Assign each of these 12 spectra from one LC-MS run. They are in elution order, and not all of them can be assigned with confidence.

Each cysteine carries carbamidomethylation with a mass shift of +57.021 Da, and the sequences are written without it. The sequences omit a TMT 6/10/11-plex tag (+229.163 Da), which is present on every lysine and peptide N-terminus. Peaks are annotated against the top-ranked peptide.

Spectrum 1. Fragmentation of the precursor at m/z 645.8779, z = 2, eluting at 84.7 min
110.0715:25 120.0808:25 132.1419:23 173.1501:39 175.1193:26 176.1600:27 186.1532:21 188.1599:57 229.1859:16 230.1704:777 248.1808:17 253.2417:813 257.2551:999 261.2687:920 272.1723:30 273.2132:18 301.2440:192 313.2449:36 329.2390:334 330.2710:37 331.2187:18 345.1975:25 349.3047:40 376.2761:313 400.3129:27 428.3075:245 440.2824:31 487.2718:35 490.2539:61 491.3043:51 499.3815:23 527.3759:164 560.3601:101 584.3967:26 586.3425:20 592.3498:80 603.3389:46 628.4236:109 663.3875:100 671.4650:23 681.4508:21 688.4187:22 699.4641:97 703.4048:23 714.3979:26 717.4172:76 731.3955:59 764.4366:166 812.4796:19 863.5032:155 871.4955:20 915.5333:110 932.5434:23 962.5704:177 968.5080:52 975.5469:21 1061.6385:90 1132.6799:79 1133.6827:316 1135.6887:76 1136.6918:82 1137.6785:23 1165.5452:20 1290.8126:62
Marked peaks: y1 +K at 376.2761 | y3 +PS at 560.3601 | y4 +Q at 688.4187 | y6 +ML at 932.5434 | b2 +EM at 490.2539 | b3 +L at 603.3389 | b4 +Q at 731.3955 | a1 at 331.2187 | a4 at 703.4048 | intact tag at 230.1704
Potential peptides:
* EMLQPSK (0.55)
Another precursor seems to contribute: VVVTATDK [z=2] - b2 at 428.3075 | y2 at 491.3043 | b3 at 527.3759 | y3 at 592.3498 | b4 at 628.4236 | y4 at 663.3875 | b5 at 699.4641 | y5 at 764.4366 | y6 at 863.5032 | b7 at 915.5333 | y7 at 962.5704

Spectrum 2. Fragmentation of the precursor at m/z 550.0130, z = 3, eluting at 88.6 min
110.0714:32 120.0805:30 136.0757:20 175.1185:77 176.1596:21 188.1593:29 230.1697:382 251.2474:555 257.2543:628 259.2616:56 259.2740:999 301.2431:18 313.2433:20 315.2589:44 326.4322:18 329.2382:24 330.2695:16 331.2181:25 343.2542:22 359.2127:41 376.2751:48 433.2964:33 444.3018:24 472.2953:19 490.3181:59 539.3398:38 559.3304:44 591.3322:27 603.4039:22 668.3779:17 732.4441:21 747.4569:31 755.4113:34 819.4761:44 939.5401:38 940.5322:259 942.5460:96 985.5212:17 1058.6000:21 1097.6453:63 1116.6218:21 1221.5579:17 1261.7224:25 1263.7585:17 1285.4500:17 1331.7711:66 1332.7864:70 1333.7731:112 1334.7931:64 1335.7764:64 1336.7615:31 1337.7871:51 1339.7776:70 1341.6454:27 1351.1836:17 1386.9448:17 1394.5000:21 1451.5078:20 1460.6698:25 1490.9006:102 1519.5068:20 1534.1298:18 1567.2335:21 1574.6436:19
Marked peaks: y1 +K at 376.2751 | y2 +G at 433.2964 | y3 +G at 490.3181 | y4 +L at 603.4039 | y5 +E at 732.4441 | y6 +S at 819.4761 | b1 +E at 359.2127 | b2 +L at 472.2953 | a1 at 331.2181 | a2 at 444.3018 | intact tag at 230.1697
Potential peptides:
* ELKSELGGK (0.70)
* EIKSELGGK (0.15)
I/L variants: identical fragment masses.

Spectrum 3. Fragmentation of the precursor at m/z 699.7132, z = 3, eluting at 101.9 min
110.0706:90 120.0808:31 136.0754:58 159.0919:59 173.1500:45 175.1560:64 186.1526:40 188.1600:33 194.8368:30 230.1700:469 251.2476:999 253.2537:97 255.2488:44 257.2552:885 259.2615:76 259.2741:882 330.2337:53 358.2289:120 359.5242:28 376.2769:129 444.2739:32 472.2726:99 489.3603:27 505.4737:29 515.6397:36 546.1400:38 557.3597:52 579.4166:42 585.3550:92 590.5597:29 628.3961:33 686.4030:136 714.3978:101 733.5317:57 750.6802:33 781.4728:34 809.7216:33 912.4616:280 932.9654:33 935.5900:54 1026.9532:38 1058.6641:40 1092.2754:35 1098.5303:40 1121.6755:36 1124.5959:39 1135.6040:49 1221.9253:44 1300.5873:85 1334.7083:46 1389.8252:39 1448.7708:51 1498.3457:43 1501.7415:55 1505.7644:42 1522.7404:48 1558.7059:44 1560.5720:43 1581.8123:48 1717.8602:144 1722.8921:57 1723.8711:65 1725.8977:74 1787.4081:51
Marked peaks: y1 +K at 376.2769 | y2 +K at 733.5317 | y4 +SD at 935.5900 | y5 +W at 1121.6755 | b1 +Q at 358.2289 | b2 +N at 472.2726 | b3 +L at 585.3550 | b4 +E at 714.3978 | y8-CH4SO at 1448.7708 | y10-NH3 at 1722.8921 | b6-CH4SO at 912.4616 | a1 at 330.2337 | a2 at 444.2739 | a3 at 557.3597 | a4 at 686.4030 | imm. W at 159.0919 | intact tag at 230.1700
Potential peptides:
* QNLEM(ox)DWSDKK (0.90)
PTMs: oxidation on M5
Monoisotopic mass: 2096.1181 Da
Bonds covered: 8 of 10
Species: Mytilus galloprovincialis

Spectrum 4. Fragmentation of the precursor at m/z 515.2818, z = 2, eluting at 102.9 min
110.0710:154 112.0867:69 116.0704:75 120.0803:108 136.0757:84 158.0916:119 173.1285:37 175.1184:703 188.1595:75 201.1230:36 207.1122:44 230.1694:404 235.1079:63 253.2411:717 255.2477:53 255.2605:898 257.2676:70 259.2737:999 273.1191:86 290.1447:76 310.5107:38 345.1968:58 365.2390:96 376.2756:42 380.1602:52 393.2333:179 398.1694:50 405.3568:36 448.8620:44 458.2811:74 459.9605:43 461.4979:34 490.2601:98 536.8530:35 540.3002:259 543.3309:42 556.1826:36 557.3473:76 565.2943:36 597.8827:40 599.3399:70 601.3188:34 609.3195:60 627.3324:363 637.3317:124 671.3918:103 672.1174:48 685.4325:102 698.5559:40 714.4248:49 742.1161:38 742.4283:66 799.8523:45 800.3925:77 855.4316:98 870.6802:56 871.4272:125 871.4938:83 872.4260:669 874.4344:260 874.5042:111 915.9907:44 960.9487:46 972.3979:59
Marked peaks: no assignments
Potential peptides: unidentified

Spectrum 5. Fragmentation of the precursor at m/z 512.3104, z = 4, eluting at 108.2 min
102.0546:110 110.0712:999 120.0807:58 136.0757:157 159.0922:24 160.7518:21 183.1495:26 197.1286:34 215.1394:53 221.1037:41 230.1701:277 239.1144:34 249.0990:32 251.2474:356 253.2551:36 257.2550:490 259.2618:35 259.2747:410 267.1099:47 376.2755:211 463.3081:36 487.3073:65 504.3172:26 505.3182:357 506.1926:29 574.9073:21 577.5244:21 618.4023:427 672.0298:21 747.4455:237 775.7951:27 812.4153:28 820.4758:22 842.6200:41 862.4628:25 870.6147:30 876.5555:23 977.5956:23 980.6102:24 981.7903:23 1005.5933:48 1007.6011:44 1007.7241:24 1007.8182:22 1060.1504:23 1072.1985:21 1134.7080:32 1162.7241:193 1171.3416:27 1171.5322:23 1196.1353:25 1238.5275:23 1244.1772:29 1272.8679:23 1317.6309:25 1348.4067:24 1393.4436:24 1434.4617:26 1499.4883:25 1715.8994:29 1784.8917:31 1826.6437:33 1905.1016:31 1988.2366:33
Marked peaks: y1 +K at 376.2755 | y2 +E at 505.3182 | y3 +L at 618.4023 | y4 +E at 747.4455 | b4 at 870.6147 | b6 +YE at 1162.7241 | y2-H2O at 487.3073 | a4 at 842.6200 | EH-CO internal at 239.1144 | EH-H2O internal at 249.0990 | EH internal at 267.1099 | imm. E at 102.0546 | imm. H at 110.0712 | imm. Y at 136.0757 | intact tag at 230.1701
Potential peptides:
* LKGLYEHELEK (0.95)
PTMs: only the fixed ones
Monoisotopic mass: 2045.2130 Da
Bonds covered: 6 of 10
Species: Mytilus galloprovincialis

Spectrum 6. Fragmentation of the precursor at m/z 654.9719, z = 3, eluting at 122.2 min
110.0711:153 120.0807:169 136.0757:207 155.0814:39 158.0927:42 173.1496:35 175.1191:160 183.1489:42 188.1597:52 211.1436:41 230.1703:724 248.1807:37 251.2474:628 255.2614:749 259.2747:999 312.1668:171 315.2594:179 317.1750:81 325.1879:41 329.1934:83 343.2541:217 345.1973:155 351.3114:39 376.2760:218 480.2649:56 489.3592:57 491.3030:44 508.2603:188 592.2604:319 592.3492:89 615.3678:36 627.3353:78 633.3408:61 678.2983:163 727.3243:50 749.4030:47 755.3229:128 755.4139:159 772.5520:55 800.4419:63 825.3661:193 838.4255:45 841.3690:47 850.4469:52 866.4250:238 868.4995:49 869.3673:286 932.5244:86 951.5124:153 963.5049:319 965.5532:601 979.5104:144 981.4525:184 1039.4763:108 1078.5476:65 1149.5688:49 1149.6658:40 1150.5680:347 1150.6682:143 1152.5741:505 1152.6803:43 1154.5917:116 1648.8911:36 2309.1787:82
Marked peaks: y1 +R at 175.1191 | y6 at 678.2983 | y7 +F at 825.3661 | y9 +GV at 981.4525 | b3 +CSD at 592.2604 | b4 +Y at 755.3229 | b5 +N at 869.3673 | b7 +IG at 1039.4763 | y1-NH3 at 158.0927 | a4 at 727.3243 | a5 at 841.3690 | imm. F at 120.0807 | imm. Y at 136.0757 | intact tag at 230.1703
Potential peptides:
* CSDYNIGVFGSCQAR (0.98)
PTMs: only the fixed ones
Monoisotopic mass: 1961.8927 Da
Bonds covered: 8 of 14

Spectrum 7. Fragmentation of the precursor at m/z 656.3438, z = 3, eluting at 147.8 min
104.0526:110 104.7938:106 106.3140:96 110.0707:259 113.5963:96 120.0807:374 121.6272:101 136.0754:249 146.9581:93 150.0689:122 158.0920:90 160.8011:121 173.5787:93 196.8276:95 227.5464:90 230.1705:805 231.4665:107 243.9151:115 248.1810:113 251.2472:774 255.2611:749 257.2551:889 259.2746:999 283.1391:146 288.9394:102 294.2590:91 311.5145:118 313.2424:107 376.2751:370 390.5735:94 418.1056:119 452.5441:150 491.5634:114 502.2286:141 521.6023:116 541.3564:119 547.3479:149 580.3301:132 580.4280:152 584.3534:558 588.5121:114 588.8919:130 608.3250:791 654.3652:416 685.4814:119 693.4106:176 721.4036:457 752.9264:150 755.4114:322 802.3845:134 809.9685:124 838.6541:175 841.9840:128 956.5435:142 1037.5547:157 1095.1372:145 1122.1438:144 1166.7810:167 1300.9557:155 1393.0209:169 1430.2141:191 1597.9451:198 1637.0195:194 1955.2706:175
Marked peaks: y1 +K at 376.2751 | y3 +YD at 654.3652 | y4 +T at 755.4114 | b4 at 608.3250 | b5 +I at 721.4036 | a4 at 580.3301 | a5 at 693.4106 | imm. F at 120.0807 | imm. Y at 136.0754 | intact tag at 230.1705
Potential peptides:
* FSGSITENFTYDK (0.75)

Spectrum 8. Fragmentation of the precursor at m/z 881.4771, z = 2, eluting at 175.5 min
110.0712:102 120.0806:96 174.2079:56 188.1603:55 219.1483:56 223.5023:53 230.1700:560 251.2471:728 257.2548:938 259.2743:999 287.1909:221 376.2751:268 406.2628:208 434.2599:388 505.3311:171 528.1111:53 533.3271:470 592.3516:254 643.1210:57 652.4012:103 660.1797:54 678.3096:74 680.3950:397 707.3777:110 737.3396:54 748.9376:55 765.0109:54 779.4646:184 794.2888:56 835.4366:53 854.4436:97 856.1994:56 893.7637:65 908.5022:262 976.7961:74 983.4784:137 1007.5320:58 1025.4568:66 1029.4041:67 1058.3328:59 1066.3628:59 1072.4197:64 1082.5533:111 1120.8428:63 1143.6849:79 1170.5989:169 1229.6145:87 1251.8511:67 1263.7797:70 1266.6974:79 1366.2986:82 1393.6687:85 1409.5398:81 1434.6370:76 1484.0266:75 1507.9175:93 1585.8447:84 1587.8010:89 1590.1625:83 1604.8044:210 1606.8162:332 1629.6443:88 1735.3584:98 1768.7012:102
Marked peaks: no assignments
Potential peptides: no confident match

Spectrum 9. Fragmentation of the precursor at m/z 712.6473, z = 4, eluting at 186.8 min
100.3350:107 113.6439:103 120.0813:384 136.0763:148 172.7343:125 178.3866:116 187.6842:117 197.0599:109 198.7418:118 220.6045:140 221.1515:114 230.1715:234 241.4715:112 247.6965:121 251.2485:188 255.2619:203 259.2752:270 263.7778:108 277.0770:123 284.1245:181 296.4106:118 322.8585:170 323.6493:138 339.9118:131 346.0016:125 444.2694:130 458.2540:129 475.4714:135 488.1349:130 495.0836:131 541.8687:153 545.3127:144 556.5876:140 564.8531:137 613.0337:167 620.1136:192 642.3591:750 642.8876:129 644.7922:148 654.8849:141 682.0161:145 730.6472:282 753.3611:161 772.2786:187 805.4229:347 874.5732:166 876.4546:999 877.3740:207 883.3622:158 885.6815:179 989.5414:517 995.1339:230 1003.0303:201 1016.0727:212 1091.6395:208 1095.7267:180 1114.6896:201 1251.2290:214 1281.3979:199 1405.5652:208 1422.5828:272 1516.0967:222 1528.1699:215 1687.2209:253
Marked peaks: y5 at 545.3127 | y6 +P at 642.3591 | y7 +Y at 805.4229 | y8 +A at 876.4546 | y9 +I at 989.5414 | b2 +DV at 444.2694 | b6 at 1114.6896 | PEG internal at 284.1245 | imm. F at 120.0813 | imm. Y at 136.0763 | intact tag at 230.1715
Potential peptides:
* DVKDVVDSGPGLAFIAYPEGIAR (0.90)
PTMs: only the fixed ones
Monoisotopic mass: 2846.5584 Da
Bonds covered: 7 of 22
Species: Mytilus galloprovincialis

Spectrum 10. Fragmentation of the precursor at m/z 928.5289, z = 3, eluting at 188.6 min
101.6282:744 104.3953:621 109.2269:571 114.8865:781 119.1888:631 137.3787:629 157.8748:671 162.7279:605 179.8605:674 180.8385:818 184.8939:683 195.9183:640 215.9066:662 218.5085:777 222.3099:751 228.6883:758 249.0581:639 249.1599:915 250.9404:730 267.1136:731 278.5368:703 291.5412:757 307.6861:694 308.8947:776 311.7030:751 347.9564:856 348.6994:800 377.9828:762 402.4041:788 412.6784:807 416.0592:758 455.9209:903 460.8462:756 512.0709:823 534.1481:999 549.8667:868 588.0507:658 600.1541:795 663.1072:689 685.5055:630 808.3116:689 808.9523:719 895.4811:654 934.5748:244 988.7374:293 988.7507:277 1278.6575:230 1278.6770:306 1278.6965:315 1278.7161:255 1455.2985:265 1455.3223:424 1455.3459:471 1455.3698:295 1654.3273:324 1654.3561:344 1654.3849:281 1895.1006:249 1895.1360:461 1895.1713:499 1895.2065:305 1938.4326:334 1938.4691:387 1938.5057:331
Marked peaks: no assignments
Potential peptides: no peptide assigned

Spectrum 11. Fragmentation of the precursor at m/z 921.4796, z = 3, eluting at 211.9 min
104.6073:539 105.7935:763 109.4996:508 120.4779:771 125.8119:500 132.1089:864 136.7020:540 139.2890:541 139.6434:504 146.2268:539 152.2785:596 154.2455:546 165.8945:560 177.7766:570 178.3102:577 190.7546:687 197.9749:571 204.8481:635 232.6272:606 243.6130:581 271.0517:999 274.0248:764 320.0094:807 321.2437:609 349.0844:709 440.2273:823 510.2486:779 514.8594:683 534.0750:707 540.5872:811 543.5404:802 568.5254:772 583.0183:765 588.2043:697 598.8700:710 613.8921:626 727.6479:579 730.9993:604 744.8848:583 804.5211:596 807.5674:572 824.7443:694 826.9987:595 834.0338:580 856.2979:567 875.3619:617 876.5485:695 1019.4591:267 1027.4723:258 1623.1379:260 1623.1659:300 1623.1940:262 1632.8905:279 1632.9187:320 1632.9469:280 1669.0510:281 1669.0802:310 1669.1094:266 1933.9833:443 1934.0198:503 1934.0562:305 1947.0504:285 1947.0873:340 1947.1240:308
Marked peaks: no assignments
Potential peptides: none found

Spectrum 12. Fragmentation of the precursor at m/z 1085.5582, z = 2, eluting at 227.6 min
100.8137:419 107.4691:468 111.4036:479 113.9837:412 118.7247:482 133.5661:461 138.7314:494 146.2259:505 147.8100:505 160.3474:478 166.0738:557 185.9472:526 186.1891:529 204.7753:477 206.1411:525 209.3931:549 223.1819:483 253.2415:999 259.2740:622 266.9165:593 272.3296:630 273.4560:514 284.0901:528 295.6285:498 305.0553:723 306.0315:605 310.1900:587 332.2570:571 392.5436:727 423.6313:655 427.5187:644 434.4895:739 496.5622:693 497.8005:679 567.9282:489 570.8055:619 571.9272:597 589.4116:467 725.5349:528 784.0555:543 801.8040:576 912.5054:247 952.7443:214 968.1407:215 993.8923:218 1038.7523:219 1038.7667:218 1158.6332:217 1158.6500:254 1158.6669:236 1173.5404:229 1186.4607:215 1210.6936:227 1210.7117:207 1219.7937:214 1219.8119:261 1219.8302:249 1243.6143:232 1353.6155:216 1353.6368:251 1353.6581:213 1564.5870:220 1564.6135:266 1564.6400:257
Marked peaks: no assignments
Potential peptides: no reliable match

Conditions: The sample analysed here came from Mytilus galloprovincialis. Sample conditions: run type: fraction series; material: gills; mixed conditions: control, solvent control (acetone) and TDCPP 10 µg/L at 7 and 28 days; extract: high pH reversed-phase peptide fraction; fraction: fraction 5. Protease for the digest: trypsin. The data come from LTQ Orbitrap Elite.